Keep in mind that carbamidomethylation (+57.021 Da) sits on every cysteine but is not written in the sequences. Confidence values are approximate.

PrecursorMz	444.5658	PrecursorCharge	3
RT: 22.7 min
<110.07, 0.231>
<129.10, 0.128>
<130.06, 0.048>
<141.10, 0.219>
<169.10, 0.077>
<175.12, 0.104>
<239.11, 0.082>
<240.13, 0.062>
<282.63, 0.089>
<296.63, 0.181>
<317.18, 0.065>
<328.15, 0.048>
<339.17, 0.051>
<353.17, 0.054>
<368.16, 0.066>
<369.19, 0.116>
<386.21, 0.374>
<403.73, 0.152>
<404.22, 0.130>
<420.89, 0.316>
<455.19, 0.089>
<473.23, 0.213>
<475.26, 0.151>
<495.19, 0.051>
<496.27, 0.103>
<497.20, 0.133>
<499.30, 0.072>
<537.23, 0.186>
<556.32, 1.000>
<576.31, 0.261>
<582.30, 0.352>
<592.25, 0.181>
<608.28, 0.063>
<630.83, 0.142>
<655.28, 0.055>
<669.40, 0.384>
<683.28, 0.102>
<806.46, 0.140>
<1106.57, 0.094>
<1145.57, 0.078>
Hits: {"APGDGQHLGLPNR": "high"}
Modified residues: none
Calculated monoisotopic mass: 1330.6742 Da
Bond coverage: 10 of 12
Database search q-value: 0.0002
Precursor neutral mass: 1330.676 Da
Explained peaks:
<110.07, 0.231> (imm H)
<129.10, 0.128> (none)
<130.06, 0.048> (none)
<141.10, 0.219> (a2)
<169.10, 0.077> (b2)
<175.12, 0.104> (y1)
<239.11, 0.082> (none)
<240.13, 0.062> (none)
<282.63, 0.089> (none)
<296.63, 0.181> (none)
<317.18, 0.065> (none)
<328.15, 0.048> (none)
<339.17, 0.051> (none)
<353.17, 0.054> (none)
<368.16, 0.066> (none)
<369.19, 0.116> (y3-17)
<386.21, 0.374> (y3)
<403.73, 0.152> (y7^2)
<404.22, 0.130> (none)
<420.89, 0.316> (y12^3)
<455.19, 0.089> (int PGDGQ)
<473.23, 0.213> (none)
<475.26, 0.151> (none)
<495.19, 0.051> (none)
<496.27, 0.103> (y9^2)
<497.20, 0.133> (none)
<499.30, 0.072> (y4)
<537.23, 0.186> (none)
<556.32, 1.000> (y5)
<576.31, 0.261> (none)
<582.30, 0.352> (y11^2)
<592.25, 0.181> (int PGDGQH)
<608.28, 0.063> (none)
<630.83, 0.142> (y12^2)
<655.28, 0.055> (none)
<669.40, 0.384> (y6)
<683.28, 0.102> (none)
<806.46, 0.140> (y7)
<1106.57, 0.094> (y10)
<1145.57, 0.078> (y11-18)

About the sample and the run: Sample source (organism): Sordaria macrospora. Sample details: strain: R19027 (wild type); genotype: wild type; genome: PRJNA391581; material: mycelium; time: 7 days; medium: BMM liquid medium; method: trypsin digestion, pH 8. enzyme=trypsin.